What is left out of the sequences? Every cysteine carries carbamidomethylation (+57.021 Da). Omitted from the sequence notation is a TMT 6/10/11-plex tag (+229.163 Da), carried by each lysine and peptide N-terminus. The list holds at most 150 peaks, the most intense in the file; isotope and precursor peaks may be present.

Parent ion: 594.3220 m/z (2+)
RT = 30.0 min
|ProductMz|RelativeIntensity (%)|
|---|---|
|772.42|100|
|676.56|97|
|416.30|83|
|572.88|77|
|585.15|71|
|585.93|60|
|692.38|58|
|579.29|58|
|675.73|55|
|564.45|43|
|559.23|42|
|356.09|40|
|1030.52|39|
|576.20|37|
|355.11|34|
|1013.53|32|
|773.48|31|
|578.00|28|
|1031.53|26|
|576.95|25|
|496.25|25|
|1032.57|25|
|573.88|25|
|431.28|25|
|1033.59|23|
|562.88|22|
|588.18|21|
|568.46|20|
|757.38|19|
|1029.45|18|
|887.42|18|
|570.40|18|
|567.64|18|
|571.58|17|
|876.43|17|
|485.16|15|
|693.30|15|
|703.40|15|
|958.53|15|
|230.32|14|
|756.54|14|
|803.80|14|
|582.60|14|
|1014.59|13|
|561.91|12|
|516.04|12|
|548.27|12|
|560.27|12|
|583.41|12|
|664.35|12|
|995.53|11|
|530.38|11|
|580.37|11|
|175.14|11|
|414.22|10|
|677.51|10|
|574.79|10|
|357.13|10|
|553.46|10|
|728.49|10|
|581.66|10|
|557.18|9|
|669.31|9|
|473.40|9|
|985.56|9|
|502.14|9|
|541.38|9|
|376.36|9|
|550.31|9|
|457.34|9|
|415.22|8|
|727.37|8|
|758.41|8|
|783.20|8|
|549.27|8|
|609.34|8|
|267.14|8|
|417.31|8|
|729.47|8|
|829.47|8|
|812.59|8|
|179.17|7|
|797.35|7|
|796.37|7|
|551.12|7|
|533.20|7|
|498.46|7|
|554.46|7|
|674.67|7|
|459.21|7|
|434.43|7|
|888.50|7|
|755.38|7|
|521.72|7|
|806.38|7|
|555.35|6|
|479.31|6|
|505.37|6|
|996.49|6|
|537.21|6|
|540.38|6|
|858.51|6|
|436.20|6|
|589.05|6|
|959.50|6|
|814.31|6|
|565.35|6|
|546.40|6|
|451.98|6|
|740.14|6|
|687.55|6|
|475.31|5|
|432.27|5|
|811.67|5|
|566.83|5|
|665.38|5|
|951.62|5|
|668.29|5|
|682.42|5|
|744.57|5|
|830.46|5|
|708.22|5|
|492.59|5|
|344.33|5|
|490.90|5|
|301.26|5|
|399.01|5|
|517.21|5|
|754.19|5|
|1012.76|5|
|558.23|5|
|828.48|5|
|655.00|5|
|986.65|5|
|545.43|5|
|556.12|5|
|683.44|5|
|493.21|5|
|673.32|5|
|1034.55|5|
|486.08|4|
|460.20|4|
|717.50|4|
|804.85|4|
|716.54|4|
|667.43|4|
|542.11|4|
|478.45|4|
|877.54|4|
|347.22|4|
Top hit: ADYIPSHR 99%
Theoretical neutral mass: 1186.6298 Da | Error: -0.3 ppm | Share of listed intensity explained: 27% | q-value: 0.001 | Taxon: Homo sapiens | Precursor neutral mass: 1186.629 Da | Stretches of unproven order: P5-S6
What each peak is: y1+ at 175.14, y4+ at 496.25, y5+ at 609.34, y6+ at 772.42, y7+ at 887.42, b1+ at 301.26, b2+ at 416.30, b3+ at 579.29, b4+ at 692.38, b6+ at 876.43, b7+ at 1013.53, y6-NH3+ at 755.38, b6-H2O+ at 858.51, b7-H2O+ at 995.53, precursor-H2O++ at 585.15, b2+ 13C at 417.31, b3+ 13C at 580.37, b4+ 13C at 693.30, y6+ 13C at 773.48, b6+ 13C at 877.54, y7+ 13C at 888.50, b7-H2O+ 13C at 996.49, b7+ 13C at 1014.59

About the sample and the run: The biological source of the sample is Homo sapiens. Sample conditions: material: GFP-trap pulldown from cultured cells; treatment: GFP-trap pull-down; method: TMT 10plex, high-pH fractionated, SPS-MS3, Proteome Discoverer result file. Enzyme used for proteolysis: trypsin. The experiment used CID for fragmentation. Fragment tolerance: 0.5 m/z.